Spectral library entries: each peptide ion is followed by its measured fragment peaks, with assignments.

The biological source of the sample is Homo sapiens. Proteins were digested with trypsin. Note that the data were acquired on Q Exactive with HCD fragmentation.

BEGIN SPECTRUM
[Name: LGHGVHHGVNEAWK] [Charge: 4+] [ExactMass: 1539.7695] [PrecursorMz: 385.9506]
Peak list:
110.071, Intensität 1000 "imm. H"
129.102, Intensität 747 "y1-H2O"
159.092, Intensität 635 "imm. W"
147.113, Intensität 554 "y1"
130.086, Intensität 428 "y1-NH3"
195.088, Intensität 317 "internal GH"
333.193, Intensität 312 "y2"
102.055, Intensität 239 "imm. E"
197.129, Intensität 201
288.171, Intensität 163
127.087, Intensität 162
167.093, Intensität 161 "internal GH-CO"
398.205, Intensität 157 "b8 2+"
237.123, Intensität 142
170.060, Intensität 137
404.230, Intensität 128 "y3"
143.118, Intensität 125 "a2"
130.065, Intensität 122
316.166, Intensität 118 "y2-NH3"
698.410, Intensität 118
506.273, Intensität 112
169.134, Intensität 110
132.081, Intensität 110
193.097, Intensität 109
136.076, Intensität 99
488.237, Intensität 95
120.081, Intensität 88
178.062, Intensität 88
187.087, Intensität 87
313.152, Intensität 84
175.119, Intensität 82
504.762, Intensität 81 "b10 2+"
601.322, Intensität 78 "b6"
101.071, Intensität 75
242.150, Intensität 74
308.172, Intensität 74 "b3"
294.155, Intensität 70 "internal HGV"
122.072, Intensität 66
431.215, Intensität 66 "internal HGVH"
260.197, Intensität 64
157.097, Intensität 55 "internal GV"
128.071, Intensität 54
158.060, Intensität 54
615.392, Intensität 53
258.123, Intensität 52 "internal AW"
215.139, Intensität 52
433.742, Intensität 52
230.129, Intensität 51 "internal AW-CO"
171.113, Intensität 51 "b2"
419.707, Intensität 49
515.261, Intensität 49 "y4-H2O"
116.071, Intensität 49
155.082, Intensität 48
252.111, Intensität 48 "internal GHG"
173.128, Intensität 48
185.092, Intensität 47
298.156, Intensität 46
348.688, Intensität 46
403.223, Intensität 45
377.198, Intensität 45
234.145, Intensität 44
148.076, Intensität 43
447.741, Intensität 43 "b9 2+"
275.124, Intensität 43 "internal HH"
END SPECTRUM
Estimated confidence: almost certain

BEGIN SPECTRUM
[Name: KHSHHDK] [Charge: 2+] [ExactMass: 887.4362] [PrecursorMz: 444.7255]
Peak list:
129.102, Intensität 1000 "y1-H2O"
110.071, Intensität 977 "imm. H"
359.029, Intensität 941
231.124, Intensität 493
623.290, Intensität 376 "y5"
760.349, Intensität 338 "y6"
399.199, Intensität 333 "y3"
380.678, Intensität 301 "y6 2+"
262.140, Intensität 270 "y2"
147.113, Intensität 268 "y1"
167.056, Intensität 219
130.086, Intensität 197 "y1-NH3"
253.093, Intensität 189 "internal HD"
371.672, Intensität 174 "b6 2+"
167.093, Intensität 172
225.098, Intensität 164 "internal HS"
344.147, Intensität 160 "internal HSH-H2O"
175.119, Intensität 132
536.259, Intensität 131 "y4"
362.157, Intensität 131 "internal HSH"
742.339, Intensität 115 "b6"
102.055, Intensität 114
148.060, Intensität 108
266.162, Intensität 99 "b2"
387.697, Intensität 93
381.185, Intensität 88 "y3-H2O"
390.152, Intensität 87 "internal HHD"
436.216, Intensität 84 "prec-NH3 2+"
143.118, Intensität 82
130.050, Intensität 80
435.724, Intensität 80 "prec-H2O 2+"
249.135, Intensität 78 "b2-NH3"
101.107, Intensität 78 "a1"
614.243, Intensität 77
127.087, Intensität 75
341.015, Intensität 74
149.045, Intensität 74
242.151, Intensität 73
156.077, Intensität 70
428.195, Intensität 67
275.125, Intensität 66 "internal HH"
326.137, Intensität 64
271.105, Intensität 62
225.044, Intensität 60
477.183, Intensität 59 "internal SHHD"
627.311, Intensität 57 "b5"
115.087, Intensität 56
312.154, Intensität 53
499.219, Intensität 51 "internal HSHH"
212.103, Intensität 49
429.090, Intensität 49
314.136, Intensität 49
427.208, Intensität 47
101.071, Intensität 47
632.256, Intensität 46
244.129, Intensität 44 "y2-H2O"
235.091, Intensität 44
223.064, Intensität 44
214.155, Intensität 43
605.281, Intensität 42 "y5-H2O"
267.108, Intensität 42
116.071, Intensität 42
226.119, Intensität 41
186.123, Intensität 40
END SPECTRUM
Estimated confidence: almost certain

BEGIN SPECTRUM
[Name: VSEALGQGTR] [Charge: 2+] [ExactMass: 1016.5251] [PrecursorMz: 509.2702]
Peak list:
518.269, Intensität 1000 "y5"
702.390, Intensität 530 "y7"
631.353, Intensität 527 "y6"
918.465, Intensität 470 "y9"
187.108, Intensität 434 "b2"
831.432, Intensität 415 "y8"
288.119, Intensität 361 "internal SEA"
159.113, Intensität 359 "a2"
110.071, Intensität 342
177.102, Intensität 278
298.140, Intensität 278 "b3-H2O"
175.119, Intensität 276 "y1"
102.055, Intensität 247 "imm. E"
169.097, Intensität 235 "b2-H2O"
193.097, Intensität 226
217.082, Intensität 214 "internal SE"
333.188, Intensität 183 "y3"
501.241, Intensität 181 "y5-NH3"
129.103, Intensität 141
269.161, Intensität 119
387.188, Intensität 114 "b4"
461.247, Intensität 112 "y4"
316.150, Intensität 111 "b3"
120.081, Intensität 110
199.072, Intensität 105 "internal SE-H2O"
189.087, Intensität 103 "internal SE-CO"
201.087, Intensität 101 "internal EA"
377.156, Intensität 89
132.081, Intensität 84
136.076, Intensität 82
516.257, Intensität 81
158.093, Intensität 72 "y1-NH3"
167.093, Intensität 70
148.076, Intensität 68
185.129, Intensität 67 "internal AL"
101.071, Intensität 67 "imm. Q"
185.165, Intensität 66
813.402, Intensität 62
157.134, Intensität 61 "internal AL-CO"
143.118, Intensität 59
900.454, Intensität 59 "y9-H2O"
173.092, Intensität 57 "internal EA-CO"
378.139, Intensität 57
401.204, Intensität 57 "internal SEAL"
247.107, Intensität 56
130.050, Intensität 55
292.166, Intensität 53
270.109, Intensität 53 "internal SEA-H2O"
127.086, Intensität 53
482.235, Intensität 51
141.103, Intensität 49
369.178, Intensität 49 "b4-H2O"
130.086, Intensität 48
147.113, Intensität 47
156.077, Intensität 45
492.205, Intensität 45
115.087, Intensität 43
112.087, Intensität 43 "imm. R-NH3"
733.354, Intensität 43
186.087, Intensität 42 "internal GQ"
157.108, Intensität 42 "y1-H2O"
276.166, Intensität 41 "y2"
117.066, Intensität 40
709.331, Intensität 39
END SPECTRUM
Estimated confidence: almost certain

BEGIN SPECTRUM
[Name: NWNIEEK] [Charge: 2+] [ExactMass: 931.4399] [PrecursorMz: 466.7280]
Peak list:
173.129, Intensität 1000
733.410, Intensität 369
129.102, Intensität 253 "y1-H2O"
273.135, Intensität 237 "a2"
130.065, Intensität 228
632.326, Intensität 172 "y5"
159.092, Intensität 169 "imm. W"
147.113, Intensität 163 "y1"
201.124, Intensität 155
258.145, Intensität 125 "y2-H2O"
276.155, Intensität 125 "y2"
387.188, Intensität 121 "y3-H2O"
101.071, Intensität 112
130.086, Intensität 109 "y1-NH3"
308.124, Intensität 102
136.076, Intensität 98
200.139, Intensität 94
288.119, Intensität 91
113.096, Intensität 84
256.108, Intensität 76
547.309, Intensität 74
405.198, Intensität 72 "y3"
301.130, Intensität 68 "b2"
518.282, Intensität 68 "y4"
128.107, Intensität 68
828.388, Intensität 66
142.061, Intensität 65
284.102, Intensität 65 "b2-NH3"
169.076, Intensität 64
228.134, Intensität 63
199.087, Intensität 58
449.701, Intensität 57
456.209, Intensität 55
474.219, Intensität 52
331.235, Intensität 50
362.208, Intensität 49
239.081, Intensität 49
159.112, Intensität 48
170.060, Intensität 47
260.197, Intensität 46
187.108, Intensität 44
240.134, Intensität 43
120.081, Intensität 41
615.300, Intensität 41 "y5-NH3"
102.055, Intensität 38 "imm. E"
217.082, Intensität 35
132.081, Intensität 32
225.066, Intensität 31
155.118, Intensität 30
401.194, Intensität 30 "y6-NH3 2+"
646.376, Intensität 29
110.071, Intensität 28
143.118, Intensität 28
187.087, Intensität 27
357.178, Intensität 26 "internal NIE"
226.119, Intensität 25
385.173, Intensität 24
818.399, Intensität 23 "y6"
183.113, Intensität 23
415.177, Intensität 23 "b3"
311.114, Intensität 23
133.086, Intensität 20
403.184, Intensität 19
369.175, Intensität 19
END SPECTRUM
Estimated confidence: almost certain

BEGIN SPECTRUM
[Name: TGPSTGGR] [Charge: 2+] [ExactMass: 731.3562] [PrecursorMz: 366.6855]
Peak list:
477.242, Intensität 1000 "y5"
287.651, Intensität 696 "y6 2+"
289.162, Intensität 496 "y3"
390.210, Intensität 472 "y4"
574.295, Intensität 442 "y6"
110.071, Intensität 424
139.073, Intensität 406
131.082, Intensität 337 "a2"
159.076, Intensität 314 "b2"
224.115, Intensität 247
211.105, Intensität 231
151.073, Intensität 217
114.055, Intensität 217
127.087, Intensität 214 "internal GP-CO"
175.119, Intensität 214 "y1"
169.083, Intensität 204
113.071, Intensität 203
155.082, Intensität 198 "internal GP"
631.316, Intensität 198 "y7"
157.097, Intensität 197 "internal PS-CO"
158.092, Intensität 171 "y1-NH3"
185.092, Intensität 163 "internal PS"
115.087, Intensität 149
167.093, Intensität 144
146.060, Intensität 128
177.102, Intensität 127
601.307, Intensität 118
232.140, Intensität 106 "y2"
157.061, Intensität 104
269.640, Intensität 101
429.221, Intensität 99
459.232, Intensität 92 "y5-H2O"
441.221, Intensität 92
115.050, Intensität 91 "internal GG"
129.102, Intensität 88
349.152, Intensität 88
116.071, Intensität 74
182.081, Intensität 72
136.076, Intensität 70
112.087, Intensität 67 "imm. R-NH3"
272.136, Intensität 65 "y3-NH3"
369.685, Intensität 65
632.310, Intensität 63
101.071, Intensität 62
100.112, Intensität 61
487.227, Intensität 59
199.105, Intensität 59
316.162, Intensität 59 "y7 2+"
141.066, Intensität 57 "b2-H2O"
194.078, Intensität 56
215.114, Intensität 56 "y2-NH3"
187.144, Intensität 56
130.086, Intensität 55
179.093, Intensität 55
251.115, Intensität 54
175.072, Intensität 52
343.171, Intensität 51
203.067, Intensität 50
147.113, Intensität 48
237.085, Intensität 46
520.248, Intensität 44
120.081, Intensität 43
225.098, Intensität 42
156.076, Intensität 42
END SPECTRUM
Estimated confidence: almost certain